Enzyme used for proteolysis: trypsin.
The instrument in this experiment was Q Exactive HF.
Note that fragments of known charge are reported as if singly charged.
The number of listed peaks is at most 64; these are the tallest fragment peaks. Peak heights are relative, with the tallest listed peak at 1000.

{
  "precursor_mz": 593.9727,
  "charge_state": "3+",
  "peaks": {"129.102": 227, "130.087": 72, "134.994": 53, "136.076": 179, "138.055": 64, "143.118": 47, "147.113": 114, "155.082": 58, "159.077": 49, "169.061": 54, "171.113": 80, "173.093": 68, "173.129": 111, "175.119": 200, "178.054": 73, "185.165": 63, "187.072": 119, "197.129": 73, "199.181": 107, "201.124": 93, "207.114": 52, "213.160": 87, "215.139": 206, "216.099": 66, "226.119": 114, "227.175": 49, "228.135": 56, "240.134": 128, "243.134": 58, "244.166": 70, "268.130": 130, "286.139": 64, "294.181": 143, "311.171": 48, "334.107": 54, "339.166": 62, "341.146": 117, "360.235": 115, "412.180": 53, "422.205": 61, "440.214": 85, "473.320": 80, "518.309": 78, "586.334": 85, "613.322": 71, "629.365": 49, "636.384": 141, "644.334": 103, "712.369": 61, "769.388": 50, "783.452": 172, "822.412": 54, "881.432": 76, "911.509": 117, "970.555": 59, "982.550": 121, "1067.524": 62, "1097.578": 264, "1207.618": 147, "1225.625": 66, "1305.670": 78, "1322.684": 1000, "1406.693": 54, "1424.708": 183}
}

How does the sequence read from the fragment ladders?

The precursor at m/z 593.9727, charge 3+, has a neutral mass of 1778.896 Da.

y ladder as read from the C-terminus, with water plus a proton (19.018) as the base:
y1 175.119: +156.101 = R
y3 360.235: +185.116 = a gap (could be G + K, in either order)
y4 473.320: +113.085 = L/I
y5 636.384: +163.064 = Y
y6 783.452: +147.068 = F
y7 911.509: +128.057 = Q
y8 982.550: +71.041 = A
y9 1097.578: +115.028 = D
y10 1225.625: +128.047 = Q
y11 1322.684: +97.059 = P
Difference between MH+ and the last y ion: 457.22 = an open gap

b series | from N-terminus | start H+ (1.007):
b? 187.072: +186.065 = a gap (could be W, or A + D, or E + G, in either order)
b? 286.139: +99.067 = V

Given the precursor mass, the b ion at 286.139 and the y ion at 1322.684 break bonds that are 172.09 apart: a gap (could be A + T, in either order)

Partial sequence: [186.065]V[172.09]PQDAQFYL[185.116]R. I and L are not distinguished.

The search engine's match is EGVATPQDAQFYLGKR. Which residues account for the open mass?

EG accounts for the 186.065 gap (calc. 186.064).
AT accounts for the 172.09 gap (calc. 172.085).
GK accounts for the 185.116 gap (calc. 185.116).
Peptide mass: 1778.895 Da (calculated).

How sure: confident, 99%
What each peak is: 136.076 imm. Y; 143.118 internal-VA-CO; 155.082 internal-AT-H2O; 159.077 a2; 169.061 b2-H2O; 171.113 internal-VA; 173.093 internal-AT; 175.119 y1; 187.072 b2; 226.119 internal-PQ; 228.135 internal-GVA; 268.130 b3-H2O; 286.139 b3; 339.166 b4-H2O; 341.146 internal-PQD; 360.235 y3; 412.180 internal-PQDA; 440.214 b5-H2O; 473.320 y4; 613.322 y10(2+); 636.384 y5; 712.369 y12(2+); 783.452 y6; 911.509 y7; 982.550 y8; 1097.578 y9; 1207.618 y10-H2O; 1225.625 y10; 1305.670 y11-NH3; 1322.684 y11; 1406.693 y12-NH3